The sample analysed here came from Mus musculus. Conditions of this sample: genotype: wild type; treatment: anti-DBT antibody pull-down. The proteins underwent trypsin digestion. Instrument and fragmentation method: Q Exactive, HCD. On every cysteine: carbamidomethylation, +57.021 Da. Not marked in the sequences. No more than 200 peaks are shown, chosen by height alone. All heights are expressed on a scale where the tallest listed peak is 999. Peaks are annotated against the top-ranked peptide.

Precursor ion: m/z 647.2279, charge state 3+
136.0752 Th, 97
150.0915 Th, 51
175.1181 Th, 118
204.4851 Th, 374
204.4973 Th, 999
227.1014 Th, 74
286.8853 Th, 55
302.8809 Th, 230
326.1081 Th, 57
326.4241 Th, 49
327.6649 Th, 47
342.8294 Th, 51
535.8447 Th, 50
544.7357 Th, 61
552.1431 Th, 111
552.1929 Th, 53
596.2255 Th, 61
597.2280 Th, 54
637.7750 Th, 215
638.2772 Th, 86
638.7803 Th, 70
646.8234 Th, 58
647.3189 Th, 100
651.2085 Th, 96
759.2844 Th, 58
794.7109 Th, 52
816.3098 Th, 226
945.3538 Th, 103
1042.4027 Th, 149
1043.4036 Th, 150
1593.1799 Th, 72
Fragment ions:
  136.0752 Imm-Y
  175.1181 y1
  552.1431 b4
  596.2255 y4
  651.2085 b5
  759.2844 y5
  816.3098 y6
  945.3538 y7
  1042.4027 y8
  1043.4036 y8+i
Sequence: CDM[Oxidation]EVSCPEGYTCCR (0.99)
Modified residues: oxidation on M3
Formula: C73H114N22O30S5
Theoretical neutral mass: 1938.6675 Da
Precursor error: -2.9 ppm
Intensity explained: 29%
Bonds covered: 8 of 14
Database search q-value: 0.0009
Precursor neutral mass: 1938.662 Da
Residues whose order the peaks leave open: C1-E4, S6-C7, T12-C14